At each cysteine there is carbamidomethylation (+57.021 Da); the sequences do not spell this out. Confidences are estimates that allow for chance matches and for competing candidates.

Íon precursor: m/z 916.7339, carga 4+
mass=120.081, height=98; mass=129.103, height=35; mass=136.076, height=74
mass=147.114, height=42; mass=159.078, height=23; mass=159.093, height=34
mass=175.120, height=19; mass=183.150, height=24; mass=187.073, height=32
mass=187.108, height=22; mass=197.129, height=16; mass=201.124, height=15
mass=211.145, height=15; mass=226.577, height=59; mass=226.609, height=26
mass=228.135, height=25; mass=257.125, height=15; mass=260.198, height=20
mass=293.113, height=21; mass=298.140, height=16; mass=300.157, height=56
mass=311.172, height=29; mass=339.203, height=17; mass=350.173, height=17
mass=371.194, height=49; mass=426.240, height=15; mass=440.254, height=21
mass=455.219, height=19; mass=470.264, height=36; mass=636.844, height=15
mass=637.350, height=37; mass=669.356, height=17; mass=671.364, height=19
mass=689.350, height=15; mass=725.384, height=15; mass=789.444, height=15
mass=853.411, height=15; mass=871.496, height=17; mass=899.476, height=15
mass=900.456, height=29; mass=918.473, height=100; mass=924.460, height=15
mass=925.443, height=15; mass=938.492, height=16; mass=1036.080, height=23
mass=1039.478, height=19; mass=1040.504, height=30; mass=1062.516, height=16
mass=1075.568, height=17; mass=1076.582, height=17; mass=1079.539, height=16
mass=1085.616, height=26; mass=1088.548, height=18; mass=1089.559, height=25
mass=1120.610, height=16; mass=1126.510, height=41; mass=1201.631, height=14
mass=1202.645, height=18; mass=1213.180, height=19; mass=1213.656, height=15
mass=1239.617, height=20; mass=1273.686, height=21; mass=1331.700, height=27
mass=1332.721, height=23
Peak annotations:
129.103,y1-H2O
147.114,y1
159.078,a2
187.073,b2
228.135,internal GVA
257.125,internal AGQ
260.198,y2
300.157,b3
371.194,b4
440.254,internal VKPD
455.219,internal PDEI
470.264,b5
637.350,y5
853.411,y7
924.460,y8
1039.478,y9
1062.516,y10-CH4SO
1076.582,b21-NH3++
1120.610,b22++
1126.510,y10
1213.180,b24++
1239.617,y11
Candidate: DALAVVGDIIHQVKPDEIVGVAGQLSDAESMM[Oxidation]VLK (toss-up) / DALAVVGDIIHQVKPDEIVGVAGQLSDAESM[Oxidation]MVLK (toss-up)
Localization is not certain.
Measured neutral mass: 3662.906 Da

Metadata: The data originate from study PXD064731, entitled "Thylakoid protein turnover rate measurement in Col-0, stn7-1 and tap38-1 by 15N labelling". Sample from Arabidopsis thaliana. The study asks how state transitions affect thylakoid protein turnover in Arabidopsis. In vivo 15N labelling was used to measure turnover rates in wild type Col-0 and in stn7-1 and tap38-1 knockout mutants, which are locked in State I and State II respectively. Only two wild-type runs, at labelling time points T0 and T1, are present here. The sample: strain: Col-0; genotype: wild type; treatment: 15N metabolic labelling. Digestion protease: trypsin. Precursors were fragmented using HCD; instrument: Orbitrap Exploris 240.